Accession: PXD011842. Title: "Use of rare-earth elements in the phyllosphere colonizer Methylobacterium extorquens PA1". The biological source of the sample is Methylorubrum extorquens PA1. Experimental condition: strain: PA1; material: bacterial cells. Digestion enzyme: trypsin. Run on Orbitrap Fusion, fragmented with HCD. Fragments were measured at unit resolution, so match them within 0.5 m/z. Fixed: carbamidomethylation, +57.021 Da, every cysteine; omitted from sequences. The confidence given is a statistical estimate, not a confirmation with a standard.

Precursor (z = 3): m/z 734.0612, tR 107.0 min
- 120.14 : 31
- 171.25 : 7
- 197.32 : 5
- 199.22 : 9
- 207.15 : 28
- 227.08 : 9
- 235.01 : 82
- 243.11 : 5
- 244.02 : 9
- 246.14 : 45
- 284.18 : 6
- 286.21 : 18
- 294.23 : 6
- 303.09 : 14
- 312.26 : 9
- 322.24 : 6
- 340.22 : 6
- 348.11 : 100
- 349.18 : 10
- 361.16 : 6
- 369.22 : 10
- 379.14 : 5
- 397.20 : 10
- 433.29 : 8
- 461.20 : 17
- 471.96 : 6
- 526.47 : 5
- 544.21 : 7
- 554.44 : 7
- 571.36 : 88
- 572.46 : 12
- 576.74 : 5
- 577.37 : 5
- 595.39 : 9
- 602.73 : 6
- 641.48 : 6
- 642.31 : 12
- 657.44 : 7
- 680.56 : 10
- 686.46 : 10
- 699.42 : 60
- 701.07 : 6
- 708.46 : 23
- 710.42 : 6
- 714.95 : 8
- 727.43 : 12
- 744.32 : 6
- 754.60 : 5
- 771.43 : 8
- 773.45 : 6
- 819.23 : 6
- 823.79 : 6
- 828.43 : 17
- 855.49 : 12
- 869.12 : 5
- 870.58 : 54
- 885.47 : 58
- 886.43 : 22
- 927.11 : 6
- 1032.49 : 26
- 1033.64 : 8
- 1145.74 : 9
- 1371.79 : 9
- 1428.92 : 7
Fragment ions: 246.14 y2, 361.16 y3, 571.36 y5, 286.21 y5^2+, 642.31 y6, 699.42 y7, 828.43 y8, 885.47 y9, 1032.49 y10, 1371.79 y13, 686.46 y13^2+, 714.95 y14^2+, 771.43 y15^2+, 870.58 y17^2+, 927.11 y18^2+, 235.01 b2, 348.11 b3, 461.20 b4, 641.48 b6-H2O, 207.15 a2, 433.29 a4, 120.14 immonium F, 572.46 y5 isotope, 886.43 y9 isotope, 1033.64 y10 isotope
Candidate: SFLIPTLGPELFGEGAPLDAR - firm
Mods: none; Elemental formula: C102H158N24O30; Bonds covered: 14 of 20; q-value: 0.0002; Order taken from the database: S1-F2, P5-T6, P9-L11, P17-L18, A20-R21